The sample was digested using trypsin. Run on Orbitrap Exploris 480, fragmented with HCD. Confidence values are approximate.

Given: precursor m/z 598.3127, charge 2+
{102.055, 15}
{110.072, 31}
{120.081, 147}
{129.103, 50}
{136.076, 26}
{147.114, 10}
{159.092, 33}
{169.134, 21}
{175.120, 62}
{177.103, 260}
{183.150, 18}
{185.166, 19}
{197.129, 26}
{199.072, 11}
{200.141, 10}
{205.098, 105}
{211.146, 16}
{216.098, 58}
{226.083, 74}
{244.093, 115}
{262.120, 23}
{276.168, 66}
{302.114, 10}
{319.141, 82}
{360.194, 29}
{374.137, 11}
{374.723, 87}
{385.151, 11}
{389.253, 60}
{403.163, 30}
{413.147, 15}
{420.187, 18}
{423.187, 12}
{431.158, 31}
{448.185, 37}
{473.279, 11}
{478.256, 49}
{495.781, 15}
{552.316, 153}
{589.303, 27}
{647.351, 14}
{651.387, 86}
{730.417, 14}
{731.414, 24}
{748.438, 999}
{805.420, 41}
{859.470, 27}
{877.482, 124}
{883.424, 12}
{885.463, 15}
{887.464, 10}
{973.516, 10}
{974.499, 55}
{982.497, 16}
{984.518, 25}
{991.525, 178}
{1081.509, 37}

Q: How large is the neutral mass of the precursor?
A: Applying (m/z − 1.00728) × 2 yields 1194.611 Da.

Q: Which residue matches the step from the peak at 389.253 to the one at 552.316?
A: The residue matching the gap of 163.063 is tyrosine (Y), residue mass 163.063.

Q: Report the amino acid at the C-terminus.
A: It is arginine (R).

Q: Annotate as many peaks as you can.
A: 175.120 is y1 +R | 276.168 is y2 +T | 389.253 is y3 +I | 552.316 is y4 +Y | 651.387 is y5 +V | 748.438 is y6 +P | 374.723 is y6++ | 877.482 is y7 +E | 991.525 is y8 +N | 205.098 is b2 +GF | 319.141 is b3 +N | 448.185 is b4 +E | 731.414 is y6-NH3 | 859.470 is y7-H2O | 973.516 is y8-H2O | 974.499 is y8-NH3 | 302.114 is b3-NH3 | 431.158 is b4-NH3 | 177.103 is a2 | 420.187 is a4 | 589.303 is prec-H2O++ | 169.134 is int. PV-CO | 197.129 is int. PV | 216.098 is int. NE-CO | 226.083 is int. NE-H2O | 244.093 is int. NE | 262.120 is int. FN | 360.194 is int. PVY | 473.279 is int. PVYI | 102.055 is immonium E | 120.081 is immonium F | 136.076 is immonium Y

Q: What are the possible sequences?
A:
  GFNEPVYITR [firm]

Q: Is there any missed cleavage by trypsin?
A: Missed cleavages: none.

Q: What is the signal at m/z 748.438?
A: m/z 748.438 corresponds to y6, i.e. the last 6 residues (PVYITR), charge 1+.

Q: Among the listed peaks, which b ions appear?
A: b2, b3 and b4.